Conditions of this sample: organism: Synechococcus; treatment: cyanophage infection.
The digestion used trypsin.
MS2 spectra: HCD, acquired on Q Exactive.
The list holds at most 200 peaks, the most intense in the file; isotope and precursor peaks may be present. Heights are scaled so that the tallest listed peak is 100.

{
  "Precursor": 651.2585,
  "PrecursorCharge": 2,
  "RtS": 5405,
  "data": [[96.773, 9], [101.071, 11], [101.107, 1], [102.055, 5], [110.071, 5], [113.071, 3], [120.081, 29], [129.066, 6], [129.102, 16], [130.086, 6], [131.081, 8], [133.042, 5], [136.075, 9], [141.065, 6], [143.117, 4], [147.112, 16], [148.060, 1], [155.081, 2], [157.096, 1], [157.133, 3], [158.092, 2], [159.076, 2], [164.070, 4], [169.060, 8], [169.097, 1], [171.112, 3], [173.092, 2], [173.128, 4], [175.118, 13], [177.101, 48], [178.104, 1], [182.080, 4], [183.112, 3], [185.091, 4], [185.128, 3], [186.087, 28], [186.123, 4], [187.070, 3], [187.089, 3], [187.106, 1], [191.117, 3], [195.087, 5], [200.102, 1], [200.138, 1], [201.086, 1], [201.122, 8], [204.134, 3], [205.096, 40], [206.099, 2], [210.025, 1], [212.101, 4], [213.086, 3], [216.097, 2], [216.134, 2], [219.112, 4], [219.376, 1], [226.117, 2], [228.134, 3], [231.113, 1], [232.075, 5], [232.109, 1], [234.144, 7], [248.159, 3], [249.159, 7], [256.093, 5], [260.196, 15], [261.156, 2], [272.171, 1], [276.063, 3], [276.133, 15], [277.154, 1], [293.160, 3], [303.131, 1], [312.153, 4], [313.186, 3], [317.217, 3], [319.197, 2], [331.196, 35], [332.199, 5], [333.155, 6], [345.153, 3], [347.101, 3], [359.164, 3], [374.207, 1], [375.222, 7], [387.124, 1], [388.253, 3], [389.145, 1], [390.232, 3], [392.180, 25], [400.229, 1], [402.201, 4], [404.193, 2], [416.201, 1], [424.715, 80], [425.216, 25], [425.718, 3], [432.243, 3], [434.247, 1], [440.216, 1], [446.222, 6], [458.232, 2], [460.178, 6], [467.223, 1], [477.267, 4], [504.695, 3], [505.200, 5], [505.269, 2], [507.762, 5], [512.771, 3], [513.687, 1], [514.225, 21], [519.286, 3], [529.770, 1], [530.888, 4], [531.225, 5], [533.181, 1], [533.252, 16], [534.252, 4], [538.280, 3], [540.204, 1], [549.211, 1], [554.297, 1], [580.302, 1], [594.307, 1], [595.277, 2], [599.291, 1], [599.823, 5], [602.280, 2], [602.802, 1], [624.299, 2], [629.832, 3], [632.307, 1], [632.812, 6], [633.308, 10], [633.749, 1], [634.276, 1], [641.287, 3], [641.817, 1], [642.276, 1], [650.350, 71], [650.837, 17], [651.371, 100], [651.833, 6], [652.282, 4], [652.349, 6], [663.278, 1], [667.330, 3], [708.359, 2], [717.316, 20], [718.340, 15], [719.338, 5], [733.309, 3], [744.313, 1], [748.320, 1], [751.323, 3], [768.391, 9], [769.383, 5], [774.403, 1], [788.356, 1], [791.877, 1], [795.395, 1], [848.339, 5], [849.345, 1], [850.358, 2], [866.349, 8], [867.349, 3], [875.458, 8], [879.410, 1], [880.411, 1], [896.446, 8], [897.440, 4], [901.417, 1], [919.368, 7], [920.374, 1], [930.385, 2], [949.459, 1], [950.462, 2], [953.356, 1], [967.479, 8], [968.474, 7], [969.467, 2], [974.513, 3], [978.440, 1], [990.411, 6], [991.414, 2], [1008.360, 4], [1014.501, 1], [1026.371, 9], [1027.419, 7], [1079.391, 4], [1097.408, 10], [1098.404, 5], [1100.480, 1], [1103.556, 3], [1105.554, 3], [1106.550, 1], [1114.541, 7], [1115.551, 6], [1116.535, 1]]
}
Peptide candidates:
1. GFAC[+57.0215]DW[+31.9898]SDPSK, 90%
Modified residues: carbamidomethylation on C4 and dioxidation on W6
Calculated monoisotopic mass: 1300.5030 Da
Cleavages seen: 9 of 10
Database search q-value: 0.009
Fragment annotation:
y1 147.112
y2 234.144
y3 331.196
y4 446.222
y5 533.252
y6 751.323
y7 866.349
y8 1026.371
y8++ 513.687
y9 1097.408
y9++ 549.211
b2 205.096
b3 276.133
y1-H2O 129.102
y1-NH3 130.086
y2-H2O 216.134
y3-H2O 313.186
y6-H2O 733.309
y7-H2O 848.339
y8-H2O 1008.360
y9-H2O++ 540.204
b5-H2O 533.181
a2 177.101
int. AC[+57.0215]D 347.101
immonium K 101.107
immonium F 120.081
immonium C(cam) 133.042
a2 M+1 178.104
b2 M+1 206.099
y3 M+1 332.199
y5 M+1 534.252
y7-H2O M+1 849.345
y7 M+1 867.349
y9 M+1 1098.404